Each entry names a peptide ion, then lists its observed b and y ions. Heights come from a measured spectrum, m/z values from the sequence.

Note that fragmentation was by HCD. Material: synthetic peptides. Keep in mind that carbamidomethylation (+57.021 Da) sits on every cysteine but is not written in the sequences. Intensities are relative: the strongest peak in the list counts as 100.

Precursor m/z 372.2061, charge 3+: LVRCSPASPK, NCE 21
<peaks>
• 213.160 9 b(2)
• 244.166 11 y(2)
• 250.147 48 y(5)^2+
• 265.149 7 b(4)^2+
• 308.665 26 b(5)^2+
• 331.198 13 y(3)
• 357.192 7 b(6)^2+
• 402.235 18 y(4)
• 451.729 88 y(8)^2+
• 499.287 73 y(5)
• 501.263 100 y(9)^2+
• 616.324 32 b(5)
</peaks>

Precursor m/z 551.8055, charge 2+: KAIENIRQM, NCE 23
<peaks>
• 150.058 2 y(1)
• 200.139 21 b(2)
• 278.117 6 y(2)
• 313.223 19 b(3)
• 413.251 5 b(7)^2+
• 434.218 17 y(3)
• 442.266 17 b(4)
• 452.239 5 y(7)^2+
• 477.280 19 b(8)^2+
• 487.758 4 y(8)^2+
• 547.302 13 y(4)
• 556.309 3 b(5)
• 661.345 37 y(5)
• 669.393 10 b(6)
• 790.388 49 y(6)
• 825.494 7 b(7)
• 903.472 77 y(7)
• 974.509 100 y(8)
</peaks>

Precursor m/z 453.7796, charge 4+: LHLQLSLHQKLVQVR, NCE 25
<peaks>
• 175.119 19 y(1)
• 201.627 3 y(3)^2+
• 251.150 100 b(2)
• 274.187 12 y(2)
• 336.542 34 y(8)^3+
• 346.708 6 b(6)^2+
• 364.234 13 b(3)
• 374.237 7 y(9)^3+
• 402.246 44 y(3)
• 403.247 12 y(10)^3+
• 403.250 12 b(7)^2+
• 435.780 14 y(7)^2+
• 437.935 5 b(11)^3+
• 440.942 9 y(11)^3+
• 470.958 7 b(12)^3+
• 471.780 9 b(8)^2+
• 483.628 10 y(12)^3+
• 492.293 28 b(4)
• 501.314 30 y(4)
• 504.309 79 y(8)^2+
• 521.323 99 y(13)^3+
• 560.851 29 y(9)^2+
• 567.009 39 y(14)^3+
• 599.856 16 b(10)^2+
• 604.367 48 y(10)^2+
• 605.377 24 b(5)
• 614.398 14 y(5)
• 656.398 9 b(11)^2+
• 660.909 97 y(11)^2+
• 692.409 12 b(6)
• 724.938 23 y(12)^2+
• 742.493 13 y(6)
• 805.493 4 b(7)
• 870.552 7 y(7)
</peaks>

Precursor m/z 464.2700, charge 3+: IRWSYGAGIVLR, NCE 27
<peaks>
• 175.119 10 y(1)
• 194.139 3 y(3)^2+
• 250.681 5 y(4)^2+
• 270.192 3 b(2)
• 272.156 1 b(4)^2+
• 279.192 2 y(5)^2+
• 288.203 19 y(2)
• 314.711 2 y(6)^2+
• 343.221 1 y(7)^2+
• 353.687 1 b(5)^2+
• 382.198 4 b(6)^2+
• 387.271 100 y(3)
• 417.716 4 b(7)^2+
• 424.753 1 y(8)^2+
• 446.227 4 b(8)^2+
• 456.272 2 b(3)
• 500.355 20 y(4)
• 502.769 1 b(9)^2+
• 543.304 20 b(4)
• 557.377 83 y(5)
• 561.309 2 y(10)^2+
• 628.414 14 y(6)
• 639.359 3 y(11)^2+
• 685.436 26 y(7)
• 706.367 12 b(5)
• 763.389 33 b(6)
• 834.426 13 b(7)
• 848.499 1 y(8)
• 891.447 28 b(8)
• 1004.531 3 b(9)
</peaks>

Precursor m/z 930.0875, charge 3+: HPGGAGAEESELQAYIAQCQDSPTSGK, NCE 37
<peaks>
• 147.113 16 y(1)
• 204.134 24 y(2)
• 235.119 39 b(2)
• 291.166 41 y(3)
• 392.214 15 y(4)
• 403.675 6 b(9)^2+
• 447.191 9 b(10)^2+
• 477.220 5 b(6)
• 489.267 100 y(5)
• 511.712 12 b(11)^2+
• 548.258 18 b(7)
• 568.254 15 b(12)^2+
• 576.299 59 y(6)
• 632.284 9 b(13)^2+
• 667.802 15 b(14)^2+
• 677.300 21 b(8)
• 691.326 19 y(7)
• 806.343 27 b(9)
• 819.384 13 y(8)
• 893.375 14 b(10)
• 979.415 35 y(9)
• 1022.417 81 b(11)
• 1107.474 20 y(10)
• 1135.501 24 b(12)
• 1178.511 44 y(11)
• 1263.560 8 b(13)
• 1291.595 16 y(12)
• 1334.597 13 b(14)
• 1454.658 6 y(13)
• 1497.661 5 b(15)
• 1610.745 4 b(16)
</peaks>

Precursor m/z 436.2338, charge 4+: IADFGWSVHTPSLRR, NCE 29
<peaks>
• 175.119 11 y(1)
• 185.128 9 b(2)
• 289.503 1 y(7)^3+
• 300.155 3 b(3)
• 314.698 4 y(5)^2+
• 351.537 1 y(9)^3+
• 365.222 5 y(6)^2+
• 413.563 4 y(10)^3+
• 432.570 9 y(11)^3+
• 433.751 14 y(7)^2+
• 481.593 15 y(12)^3+
• 483.286 11 y(8)^2+
• 519.936 5 y(13)^3+
• 526.802 54 y(9)^2+
• 543.615 3 y(14)^3+
• 619.841 29 y(10)^2+
• 628.389 6 y(5)
• 648.352 100 y(11)^2+
• 721.886 21 y(12)^2+
• 729.437 2 y(6)
• 779.400 8 y(13)^2+
</peaks>

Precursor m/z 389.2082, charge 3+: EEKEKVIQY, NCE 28
<peaks>
• 182.081 100 y(1)
• 259.092 3 b(2)
• 310.140 1 y(2)
• 372.200 4 b(6)^2+
• 387.187 2 b(3)
• 428.742 22 b(7)^2+
• 454.266 2 y(7)^2+
• 492.772 2 b(8)^2+
• 516.230 4 b(4)
• 518.787 2 y(8)^2+
• 644.325 3 b(5)
• 743.393 6 b(6)
• 856.477 1 b(7)
</peaks>

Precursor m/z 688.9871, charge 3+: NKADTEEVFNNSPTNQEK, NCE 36
<peaks>
• 147.113 15 y(1)
• 243.145 15 b(2)
• 276.155 10 y(2)
• 314.182 10 b(3)
• 358.682 8 y(6)^2+
• 394.675 3 b(7)^2+
• 404.214 8 y(3)
• 429.209 14 b(4)
• 518.257 26 y(4)
• 530.257 8 b(5)
• 619.305 22 y(5)
• 659.299 18 b(6)
• 716.357 100 y(6)
• 788.342 58 b(7)
• 803.389 29 y(7)
• 887.411 32 b(8)
• 917.432 19 y(8)
• 1031.475 15 y(9)
• 1034.479 9 b(9)
• 1178.544 8 y(10)
</peaks>

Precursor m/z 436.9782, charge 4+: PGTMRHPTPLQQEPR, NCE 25
<peaks>
• 155.081 3 b(2)
• 175.119 19 y(1)
• 272.172 73 y(2)
• 293.482 3 b(8)^3+
• 325.832 23 b(9)^3+
• 340.668 9 b(6)^2+
• 389.195 4 b(7)^2+
• 401.214 36 y(3)
• 406.213 9 b(11)^3+
• 434.238 11 y(7)^2+
• 439.719 63 b(8)^2+
• 488.245 12 b(9)^2+
• 529.273 91 y(4)
• 544.787 100 b(10)^2+
• 608.816 38 b(11)^2+
• 657.331 15 y(5)
• 672.846 5 b(12)^2+
• 680.330 13 b(6)
• 878.430 11 b(8)
</peaks>

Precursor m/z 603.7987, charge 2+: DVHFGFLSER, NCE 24
<peaks>
• 175.119 4 y(1)
• 215.103 1 b(2)
• 304.162 1 y(2)
• 352.162 40 b(3)
• 352.164 40 b(6)^2+
• 391.194 4 y(3)
• 496.751 100 y(8)^2+
• 499.230 16 b(4)
• 504.278 4 y(4)
• 546.285 24 y(9)^2+
• 556.251 3 b(5)
• 651.346 5 y(5)
• 703.320 2 b(6)
• 708.367 39 y(6)
• 816.404 2 b(7)
• 855.436 43 y(7)
• 903.436 1 b(8)
• 992.495 5 y(8)
• 1032.479 1 b(9)
</peaks>